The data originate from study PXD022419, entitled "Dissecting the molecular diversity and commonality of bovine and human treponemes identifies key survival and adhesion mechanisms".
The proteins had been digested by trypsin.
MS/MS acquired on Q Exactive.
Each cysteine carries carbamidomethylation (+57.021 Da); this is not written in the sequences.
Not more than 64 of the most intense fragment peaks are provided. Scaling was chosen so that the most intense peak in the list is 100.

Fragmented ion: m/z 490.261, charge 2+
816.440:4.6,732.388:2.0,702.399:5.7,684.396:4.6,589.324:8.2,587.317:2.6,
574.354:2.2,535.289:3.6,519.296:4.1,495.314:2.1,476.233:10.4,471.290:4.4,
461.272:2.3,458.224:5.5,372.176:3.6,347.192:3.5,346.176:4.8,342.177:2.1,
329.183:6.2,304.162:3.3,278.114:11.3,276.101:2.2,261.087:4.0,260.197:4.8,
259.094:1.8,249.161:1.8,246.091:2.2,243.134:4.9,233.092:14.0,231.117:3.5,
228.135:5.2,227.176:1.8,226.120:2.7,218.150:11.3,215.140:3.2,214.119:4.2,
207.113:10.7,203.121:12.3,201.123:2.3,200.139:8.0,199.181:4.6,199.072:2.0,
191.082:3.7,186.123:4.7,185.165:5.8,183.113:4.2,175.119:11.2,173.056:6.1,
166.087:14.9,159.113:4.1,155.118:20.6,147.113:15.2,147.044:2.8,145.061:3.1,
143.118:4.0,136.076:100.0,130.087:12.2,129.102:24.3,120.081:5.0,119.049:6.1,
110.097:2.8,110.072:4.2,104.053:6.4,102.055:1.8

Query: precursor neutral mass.
Computed: 978.507 Da. Method: (m/z − 1.00728) × 2.

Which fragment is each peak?
147.113 [y1], 218.150 [y2], 347.192 [y3], 476.233 [y4], 589.324 [y5], 702.399 [y6], 816.440 [y7], 278.114 [b2], 129.102 [y1-H2O], 130.087 [y1-NH3], 200.139 [y2-H2O], 201.123 [y2-NH3], 329.183 [y3-H2O], 458.224 [y4-H2O], 684.396 [y6-H2O], 261.087 [b2-NH3], 199.181 [LI-CO internal], 215.140 [IE-CO internal], 227.176 [LI internal], 228.135 [NL internal], 243.134 [IE internal], 259.094 [EE internal], 372.176 [IEE internal], 102.055 [immonium E], 136.076 [immonium Y]

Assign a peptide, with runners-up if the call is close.
YNLIEEAK - 0.99

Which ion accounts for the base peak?
Ion: immonium Y. m/z: 136.076. Corresponds to the immonium ion of tyrosine.